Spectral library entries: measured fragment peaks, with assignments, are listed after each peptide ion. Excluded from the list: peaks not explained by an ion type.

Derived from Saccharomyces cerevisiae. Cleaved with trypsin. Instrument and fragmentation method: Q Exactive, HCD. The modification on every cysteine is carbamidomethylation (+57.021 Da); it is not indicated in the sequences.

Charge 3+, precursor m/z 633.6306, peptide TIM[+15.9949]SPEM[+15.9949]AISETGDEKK
```
147.113 (128) [y1]
187.144 (999) [a2]
197.127 (51) [b2-H2O]
215.139 (396) [b2]
275.209 (80) [y2]
314.136 (57) [internal SPE]
404.253 (62) [y3]
447.214 (58) [y8++]
576.300 (91) [y5]
677.347 (146) [y6]
693.840 (93) [y13-CH4SO++]
725.846 (377) [y13++]
769.354 (339) [y14++]
810.874 (184) [y15-CH4SO++]
833.867 (65) [y15-H2O++]
842.875 (432) [y15++]
893.424 (519) [y8]
```
Est. probability: 0.99

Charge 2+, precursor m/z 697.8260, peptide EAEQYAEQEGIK
```
102.056 (247) [a1]
129.103 (147) [y1-H2O]
136.076 (140) [imm. Y]
147.113 (308) [y1]
173.093 (240) [a2]
183.077 (346) [b2-H2O]
201.087 (213) [b2]
312.120 (180) [b3-H2O]
329.146 (239) [internal AEQ]
440.178 (187) [b4-H2O]
574.314 (162) [y5]
703.359 (416) [y6]
774.399 (999) [y7]
937.461 (731) [y8]
1048.484 (229) [y9-NH3]
1065.517 (229) [y9]
```
Est. probability: 0.99

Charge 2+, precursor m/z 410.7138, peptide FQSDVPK
```
60.045 (33) [imm. S]
70.066 (241) [imm. P]
72.082 (203) [imm. V]
84.045 (118) [imm. Q-NH3]
84.082 (149) [imm. K-NH3]
88.040 (27) [imm. D]
101.072 (190) [imm. Q]
120.081 (999) [imm. F]
129.103 (189) [y1-H2O]
130.087 (72) [y1-NH3]
147.113 (148) [y1]
226.156 (58) [y2-H2O]
244.166 (397) [y2]
259.108 (50) [b2-NH3]
276.135 (76) [b2]
331.126 (24) [internal QSD]
337.180 (24) [y6++]
343.235 (36) [y3]
401.709 (45) [parent-H2O++]
402.206 (64) [parent-NH3++]
545.294 (234) [y5]
656.321 (58) [y6-NH3]
673.357 (44) [y6]
```
Est. probability: 0.98

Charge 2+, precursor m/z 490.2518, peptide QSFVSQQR
```
72.082 (320) [imm. V]
84.045 (142) [imm. Q-NH3]
101.072 (135) [a1]
120.081 (359) [imm. F]
175.119 (118) [y1]
188.103 (56) [a2]
198.088 (130) [b2-H2O]
199.072 (43) [b2-NH3]
216.098 (71) [b2]
286.151 (25) [y2-NH3]
303.178 (53) [y2]
345.156 (44) [b3-H2O]
346.140 (41) [b3-NH3]
363.169 (31) [b3]
417.215 (46) [y7-H2O++]
431.236 (78) [y3]
444.227 (37) [b4-H2O]
445.213 (29) [b4-NH3]
481.247 (999) [parent-H2O++]
501.245 (57) [y4-NH3]
518.269 (651) [y4]
617.337 (226) [y5]
764.406 (245) [y6]
851.442 (80) [y7]
```
Est. probability: 0.99